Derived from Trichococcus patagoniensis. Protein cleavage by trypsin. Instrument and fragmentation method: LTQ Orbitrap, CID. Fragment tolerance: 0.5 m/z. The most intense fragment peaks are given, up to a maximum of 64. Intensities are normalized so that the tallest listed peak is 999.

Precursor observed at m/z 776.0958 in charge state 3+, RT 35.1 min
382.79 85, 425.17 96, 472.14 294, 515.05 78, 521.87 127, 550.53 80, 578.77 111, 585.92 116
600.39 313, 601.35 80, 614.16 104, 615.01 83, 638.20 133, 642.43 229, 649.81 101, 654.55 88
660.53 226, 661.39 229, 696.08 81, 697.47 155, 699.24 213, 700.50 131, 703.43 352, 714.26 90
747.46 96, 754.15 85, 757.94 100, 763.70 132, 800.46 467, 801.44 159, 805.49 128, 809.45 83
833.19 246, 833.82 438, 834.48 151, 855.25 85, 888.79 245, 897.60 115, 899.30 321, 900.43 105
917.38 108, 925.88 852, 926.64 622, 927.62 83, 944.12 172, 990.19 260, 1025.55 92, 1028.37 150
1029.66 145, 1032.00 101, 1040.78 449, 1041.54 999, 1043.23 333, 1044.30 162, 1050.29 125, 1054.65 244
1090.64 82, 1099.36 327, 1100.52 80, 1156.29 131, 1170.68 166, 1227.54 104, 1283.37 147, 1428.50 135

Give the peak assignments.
[(472.14, "y4"), (515.05, "b5-H2O"), (578.77, "b10++"), (585.92, "y11++"), (600.39, "y5"), (601.35, "y5 iso1"), (614.16, "b11++"), (642.43, "y12++"), (649.81, "b12++"), (660.53, "y18+++"), (699.24, "y6"), (703.43, "y19+++"), (714.26, "b13++"), (763.70, "b14++"), (800.46, "y7"), (801.44, "y7 iso1"), (805.49, "b15-H2O++"), (833.82, "y15++"), (897.60, "y16++"), (899.30, "y8"), (900.43, "y8 iso1"), (925.88, "y17++"), (944.12, "b8"), (990.19, "y18++"), (1028.37, "y9"), (1032.00, "b19-H2O++"), (1040.78, "b19++"), (1043.23, "b9"), (1044.30, "b9 iso1"), (1054.65, "y19++"), (1090.64, "b20++"), (1099.36, "y10"), (1100.52, "y10 iso1"), (1156.29, "b10"), (1170.68, "y11"), (1227.54, "b11")]

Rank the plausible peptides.
- SMEKGQPWVIAAEVTVKPEVK - almost certain

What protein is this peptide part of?
Trigger factor (tig, A0A2T5ILQ5), residues 97 to 117.